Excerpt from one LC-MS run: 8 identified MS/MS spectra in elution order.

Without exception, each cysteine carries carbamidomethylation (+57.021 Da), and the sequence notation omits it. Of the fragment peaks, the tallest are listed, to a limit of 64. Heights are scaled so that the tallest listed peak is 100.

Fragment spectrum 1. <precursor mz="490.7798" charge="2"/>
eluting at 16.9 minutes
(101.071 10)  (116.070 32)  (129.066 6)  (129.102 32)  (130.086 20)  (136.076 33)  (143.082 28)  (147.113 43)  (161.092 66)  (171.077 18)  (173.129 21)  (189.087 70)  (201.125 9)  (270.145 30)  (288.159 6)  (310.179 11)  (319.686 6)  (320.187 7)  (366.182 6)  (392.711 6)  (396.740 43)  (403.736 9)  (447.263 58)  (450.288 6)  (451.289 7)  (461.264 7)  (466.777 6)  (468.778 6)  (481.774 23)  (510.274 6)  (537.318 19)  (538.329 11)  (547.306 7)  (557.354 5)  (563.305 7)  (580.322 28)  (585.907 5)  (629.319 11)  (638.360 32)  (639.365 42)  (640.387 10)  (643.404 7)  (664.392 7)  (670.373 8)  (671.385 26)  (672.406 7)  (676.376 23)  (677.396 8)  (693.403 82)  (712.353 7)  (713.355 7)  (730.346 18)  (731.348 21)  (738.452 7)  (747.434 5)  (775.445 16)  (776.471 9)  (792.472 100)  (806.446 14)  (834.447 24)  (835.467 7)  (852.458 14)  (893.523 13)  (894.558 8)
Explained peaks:
y6: 792.472
y5: 693.403
b2: 189.087
a2: 161.092
y7++: 447.263
y6++: 396.740
y1: 147.113
immonium Y: 136.076
y1-H2O: 129.102
b3-H2O: 270.145
y4: 580.322
b6: 671.385
b7: 834.447
p-H2O++: 481.774
y5-NH3: 676.376
internal TV-CO: 173.129
y1-NH3: 130.086
b2-H2O: 171.077
y6-NH3: 775.445
a7: 806.446
y7: 893.523
y2: 310.179
internal TV: 201.125
b3: 288.159
Likeliest peptide: STVLRNYK (prob. 99%)

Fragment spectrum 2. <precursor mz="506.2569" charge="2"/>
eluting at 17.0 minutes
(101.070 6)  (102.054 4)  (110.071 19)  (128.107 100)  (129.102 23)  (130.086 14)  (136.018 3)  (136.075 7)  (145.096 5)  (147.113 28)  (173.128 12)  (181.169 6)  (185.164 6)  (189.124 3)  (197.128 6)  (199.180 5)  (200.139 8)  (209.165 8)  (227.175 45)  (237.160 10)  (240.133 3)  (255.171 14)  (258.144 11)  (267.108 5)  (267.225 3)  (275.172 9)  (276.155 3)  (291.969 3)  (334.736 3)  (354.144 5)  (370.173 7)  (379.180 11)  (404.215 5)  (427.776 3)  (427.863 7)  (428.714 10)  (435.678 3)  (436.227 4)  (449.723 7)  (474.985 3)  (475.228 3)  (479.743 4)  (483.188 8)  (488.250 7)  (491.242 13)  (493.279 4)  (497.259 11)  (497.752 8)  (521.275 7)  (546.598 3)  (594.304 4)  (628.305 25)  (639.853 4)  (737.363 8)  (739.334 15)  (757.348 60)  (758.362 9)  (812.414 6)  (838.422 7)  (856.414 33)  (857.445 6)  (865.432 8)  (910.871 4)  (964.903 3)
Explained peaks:
a1: 128.107
y6: 757.348
a2: 227.175
y7: 856.414
y1: 147.113
y5: 628.305
y1-H2O: 129.102
immonium H: 110.071
y6-H2O: 739.334
y1-NH3: 130.086
b2: 255.171
y4: 491.242
y6++: 379.180
y2-NH3: 258.144
p-H2O++: 497.259
y7++: 428.714
b2-H2O: 237.160
y2: 275.172
internal EHSE: 483.188
b4: 521.275
y6-H2O++: 370.173
immonium Q: 101.070
y3: 404.215
internal EH: 267.108
internal EHS: 354.144
a4: 493.279
immonium E: 102.054
Likeliest peptide: [+42.0106]-LVEHSEQK (prob. 99%)

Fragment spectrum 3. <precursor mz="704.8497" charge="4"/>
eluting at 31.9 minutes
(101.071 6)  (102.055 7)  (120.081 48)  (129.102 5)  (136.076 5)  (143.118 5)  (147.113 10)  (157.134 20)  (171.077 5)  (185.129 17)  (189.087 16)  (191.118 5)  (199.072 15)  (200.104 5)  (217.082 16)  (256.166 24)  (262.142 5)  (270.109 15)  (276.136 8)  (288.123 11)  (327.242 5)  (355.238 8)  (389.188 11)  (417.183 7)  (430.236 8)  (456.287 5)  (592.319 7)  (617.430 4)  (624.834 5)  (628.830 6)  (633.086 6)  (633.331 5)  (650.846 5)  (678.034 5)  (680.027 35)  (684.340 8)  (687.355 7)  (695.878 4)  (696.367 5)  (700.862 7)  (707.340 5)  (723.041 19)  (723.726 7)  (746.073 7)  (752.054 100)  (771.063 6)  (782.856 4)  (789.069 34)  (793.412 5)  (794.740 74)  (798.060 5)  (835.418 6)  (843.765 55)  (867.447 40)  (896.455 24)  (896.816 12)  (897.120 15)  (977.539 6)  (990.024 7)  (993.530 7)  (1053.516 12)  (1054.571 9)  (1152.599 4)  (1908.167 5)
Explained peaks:
y21+++: 752.054
y22+++: 794.740
y23+++: 843.765
immonium F: 120.081
y24+++: 867.447
y19+++: 680.027
y25+++: 896.455
y20+++: 723.041
b2: 217.082
a2: 189.087
b2-H2O: 199.072
b3-H2O: 270.109
b3: 288.123
y1: 147.113
y4: 430.236
internal FQ: 276.136
a1: 102.055
b4-H2O: 417.183
immonium Q: 101.071
y2: 262.142
y1-H2O: 129.102
Likeliest peptide: ESAFQSEPRISESLVRHASTSSPADK (prob. 90%)

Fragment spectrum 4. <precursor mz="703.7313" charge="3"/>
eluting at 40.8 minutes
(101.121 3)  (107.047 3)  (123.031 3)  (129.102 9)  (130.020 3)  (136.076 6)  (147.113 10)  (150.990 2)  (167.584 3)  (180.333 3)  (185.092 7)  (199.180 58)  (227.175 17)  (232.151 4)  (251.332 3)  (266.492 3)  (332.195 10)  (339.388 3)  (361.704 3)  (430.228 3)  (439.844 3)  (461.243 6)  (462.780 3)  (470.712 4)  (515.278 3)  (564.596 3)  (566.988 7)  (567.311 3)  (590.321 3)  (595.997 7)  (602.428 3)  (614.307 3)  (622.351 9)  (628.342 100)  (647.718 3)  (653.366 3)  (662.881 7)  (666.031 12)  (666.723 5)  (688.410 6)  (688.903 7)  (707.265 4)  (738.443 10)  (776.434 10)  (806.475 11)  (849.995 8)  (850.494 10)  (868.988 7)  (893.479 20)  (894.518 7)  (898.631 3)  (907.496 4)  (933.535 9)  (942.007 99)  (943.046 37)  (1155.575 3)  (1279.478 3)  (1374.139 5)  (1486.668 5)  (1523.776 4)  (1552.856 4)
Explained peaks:
y17+++: 628.342
y17++: 942.007
a2: 199.180
y16++: 893.479
b2: 227.175
y3: 332.195
y1: 147.113
y1-H2O: 129.102
y16+++: 595.997
y4: 461.243
y8: 907.496
Likeliest peptide: LLPSSHVARLQIFSVEGQK (prob. 90%)

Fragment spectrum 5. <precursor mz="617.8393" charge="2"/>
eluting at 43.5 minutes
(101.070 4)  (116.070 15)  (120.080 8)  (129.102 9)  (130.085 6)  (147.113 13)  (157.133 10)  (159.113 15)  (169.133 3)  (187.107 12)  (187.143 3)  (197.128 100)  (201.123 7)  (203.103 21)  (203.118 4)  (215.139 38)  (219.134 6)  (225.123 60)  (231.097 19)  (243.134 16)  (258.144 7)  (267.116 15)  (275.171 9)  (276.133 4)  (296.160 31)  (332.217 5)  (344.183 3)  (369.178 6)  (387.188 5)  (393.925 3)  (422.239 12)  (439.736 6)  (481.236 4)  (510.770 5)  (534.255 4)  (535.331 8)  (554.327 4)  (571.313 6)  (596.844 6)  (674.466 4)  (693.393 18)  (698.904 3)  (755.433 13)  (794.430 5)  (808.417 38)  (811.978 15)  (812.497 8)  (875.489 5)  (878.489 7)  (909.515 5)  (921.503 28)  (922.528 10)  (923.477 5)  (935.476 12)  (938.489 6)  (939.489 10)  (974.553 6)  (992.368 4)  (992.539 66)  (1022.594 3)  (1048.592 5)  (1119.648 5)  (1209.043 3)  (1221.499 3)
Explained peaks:
y9: 992.539
b2-H2O: 225.123
a2: 215.139
y7: 808.417
b3-H2O: 296.160
y8: 921.503
y6: 693.393
b2: 243.134
a1: 116.070
y1: 147.113
y3: 422.239
y2: 275.171
y1-H2O: 129.102
immonium F: 120.080
y2-NH3: 258.144
y1-NH3: 130.085
internal LDGT: 387.188
immonium Q: 101.070
internal FQ: 276.133
Likeliest peptide: [+42.0106]-TVALDGTLFQK (prob. 99%)

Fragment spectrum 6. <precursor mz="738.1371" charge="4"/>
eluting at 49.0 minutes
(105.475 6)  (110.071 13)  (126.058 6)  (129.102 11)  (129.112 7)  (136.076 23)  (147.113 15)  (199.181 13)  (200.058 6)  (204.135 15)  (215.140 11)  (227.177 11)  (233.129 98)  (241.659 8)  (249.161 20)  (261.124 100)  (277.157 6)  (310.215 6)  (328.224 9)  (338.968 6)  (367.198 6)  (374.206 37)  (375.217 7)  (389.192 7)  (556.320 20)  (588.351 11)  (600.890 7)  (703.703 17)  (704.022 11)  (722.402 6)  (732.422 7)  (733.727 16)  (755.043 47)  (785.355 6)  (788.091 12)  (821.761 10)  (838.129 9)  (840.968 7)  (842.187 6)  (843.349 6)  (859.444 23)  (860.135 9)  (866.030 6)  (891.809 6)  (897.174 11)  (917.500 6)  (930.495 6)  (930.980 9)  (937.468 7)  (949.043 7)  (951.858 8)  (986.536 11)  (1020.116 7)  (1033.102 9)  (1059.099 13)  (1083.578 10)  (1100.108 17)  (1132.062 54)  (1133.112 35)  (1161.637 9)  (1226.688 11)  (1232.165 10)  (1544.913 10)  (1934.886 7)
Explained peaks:
b2: 261.124
a2: 233.129
y19++: 1132.062
y19+++: 755.043
b3: 374.206
y22+++: 859.444
immonium Y: 136.076
y9++: 556.320
internal YI-CO: 249.161
y1: 147.113
y2: 204.135
internal IL-CO: 199.181
immonium H: 110.071
internal LT: 215.140
internal IL: 227.177
y1-H2O: 129.102
internal ILT: 328.224
immonium R: 129.112
y3: 367.198
internal ILT-H2O: 310.215
internal YI: 277.157
Likeliest peptide: PYILTVPGHLDEM[+15.9949]QLDIQARYIYGK (prob. 90%)

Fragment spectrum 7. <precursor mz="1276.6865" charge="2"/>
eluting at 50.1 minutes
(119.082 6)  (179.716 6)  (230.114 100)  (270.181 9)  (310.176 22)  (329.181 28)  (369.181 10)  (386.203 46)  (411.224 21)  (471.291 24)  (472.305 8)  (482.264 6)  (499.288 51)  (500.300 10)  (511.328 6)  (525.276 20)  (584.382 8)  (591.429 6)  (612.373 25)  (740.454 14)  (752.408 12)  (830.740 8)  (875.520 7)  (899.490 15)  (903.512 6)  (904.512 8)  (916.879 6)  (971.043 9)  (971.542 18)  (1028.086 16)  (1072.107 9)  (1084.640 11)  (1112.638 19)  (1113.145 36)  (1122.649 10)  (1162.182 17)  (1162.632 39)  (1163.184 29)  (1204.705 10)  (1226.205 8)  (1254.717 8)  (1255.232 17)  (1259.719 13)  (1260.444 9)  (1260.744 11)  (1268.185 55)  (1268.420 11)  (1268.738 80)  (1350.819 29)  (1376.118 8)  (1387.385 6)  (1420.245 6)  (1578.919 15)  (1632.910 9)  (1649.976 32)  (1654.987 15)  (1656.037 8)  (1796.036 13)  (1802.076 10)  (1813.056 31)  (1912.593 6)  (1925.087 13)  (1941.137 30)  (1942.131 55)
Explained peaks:
b2: 230.114
p-NH3++: 1268.185
b5: 499.288
b4: 386.203
b3: 329.181
b6: 612.373
a5: 471.291
y2: 310.176
y3: 411.224
b4-NH3: 369.181
internal VGL: 270.181
b5-NH3: 482.264
Likeliest peptide: TQVGLIQYANNPRVVFNLNTYK (prob. 90%)

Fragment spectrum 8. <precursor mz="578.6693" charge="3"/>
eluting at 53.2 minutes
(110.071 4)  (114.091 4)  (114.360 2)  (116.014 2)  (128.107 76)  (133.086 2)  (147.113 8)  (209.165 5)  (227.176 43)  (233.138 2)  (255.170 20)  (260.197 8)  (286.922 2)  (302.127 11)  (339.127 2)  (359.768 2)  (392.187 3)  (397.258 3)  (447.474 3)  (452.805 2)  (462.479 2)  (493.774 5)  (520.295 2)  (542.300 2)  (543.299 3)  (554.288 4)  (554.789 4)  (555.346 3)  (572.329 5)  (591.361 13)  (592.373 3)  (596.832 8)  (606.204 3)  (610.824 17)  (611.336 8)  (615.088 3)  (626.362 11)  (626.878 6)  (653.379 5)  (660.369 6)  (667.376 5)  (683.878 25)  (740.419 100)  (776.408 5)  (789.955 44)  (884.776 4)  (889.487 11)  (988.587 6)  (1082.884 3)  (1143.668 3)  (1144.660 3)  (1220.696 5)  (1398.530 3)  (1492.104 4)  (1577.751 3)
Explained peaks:
y12++: 740.419
a1: 128.107
y13++: 789.955
a2: 227.176
y11++: 683.878
b2: 255.170
y5: 591.361
y10++: 626.362
y2: 260.197
y1: 147.113
b11-H2O++: 660.369
b9++: 572.329
immonium H: 110.071
y3: 397.258
Likeliest peptide: [+42.0106]-LVIDVIRYEPPHIK (prob. 99%)

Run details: This one is from Homo sapiens. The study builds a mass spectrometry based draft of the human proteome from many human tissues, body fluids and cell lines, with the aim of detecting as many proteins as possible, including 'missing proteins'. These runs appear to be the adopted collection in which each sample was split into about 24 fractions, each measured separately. enzyme=trypsin. MS/MS fragmentation: HCD.